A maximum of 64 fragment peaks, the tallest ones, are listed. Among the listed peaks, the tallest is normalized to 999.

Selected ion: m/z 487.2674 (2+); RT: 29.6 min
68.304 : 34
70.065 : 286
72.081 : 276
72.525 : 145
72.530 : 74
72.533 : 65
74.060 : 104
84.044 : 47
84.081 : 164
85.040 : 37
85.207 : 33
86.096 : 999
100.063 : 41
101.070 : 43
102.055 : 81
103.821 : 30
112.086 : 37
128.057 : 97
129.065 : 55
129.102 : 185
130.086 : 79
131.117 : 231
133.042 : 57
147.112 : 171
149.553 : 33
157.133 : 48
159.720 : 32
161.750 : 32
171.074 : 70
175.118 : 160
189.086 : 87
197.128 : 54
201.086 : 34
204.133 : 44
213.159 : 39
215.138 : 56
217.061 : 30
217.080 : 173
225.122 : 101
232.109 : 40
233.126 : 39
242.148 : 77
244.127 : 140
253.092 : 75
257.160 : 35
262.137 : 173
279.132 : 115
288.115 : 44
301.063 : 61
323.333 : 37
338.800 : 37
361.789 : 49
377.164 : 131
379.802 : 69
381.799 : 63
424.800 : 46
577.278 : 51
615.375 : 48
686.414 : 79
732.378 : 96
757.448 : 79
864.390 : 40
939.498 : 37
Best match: TDAAEVIVR [95%]
PTMs: none
Molecular formula: C41H72N12O15
Mass error: -3.9 ppm
Share of listed intensity explained: 37%
Backbone bonds with an ion: 4 of 8
Source protein: UDP-N-acetylglucosamine--N-acetylmuramyl-(pentapeptide) pyrophosphoryl-undecaprenol N-acetylglucosamine transferase (murG, A0A0K2G7X5)
Location: 346-354
Species: Nitrospira moscoviensis
Observed mass: 972.520 Da
Residues whose order the peaks leave open: T1-D2, E5-V8
Assigned peaks:
  86.096 Imm-L/I
  72.081 Imm-V
  217.080 b2
  175.118 y1
  74.060 a1
  189.086 a2
  102.055 Imm-E
  757.448 y7
  686.414 y6
  615.375 y5
  84.044 Imm-E-H2O
  288.115 b3
  112.086 Imm-R-NH3
  257.160 y2-NH3

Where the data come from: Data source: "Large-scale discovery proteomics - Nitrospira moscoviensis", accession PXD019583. The origin of the sample is Nitrospira moscoviensis. Recorded for this sample: run type: fraction series; strain: M-1; genome: NZ_CP011801.1; material: cells; medium: NOB mineral salts medium with nitrite; setting: membrane bioreactor, steady state; extract: soluble protein fraction, high pH reversed-phase fractionated; fraction: high pH fraction 1. The proteins had been digested by trypsin. Source instrument: Q Exactive.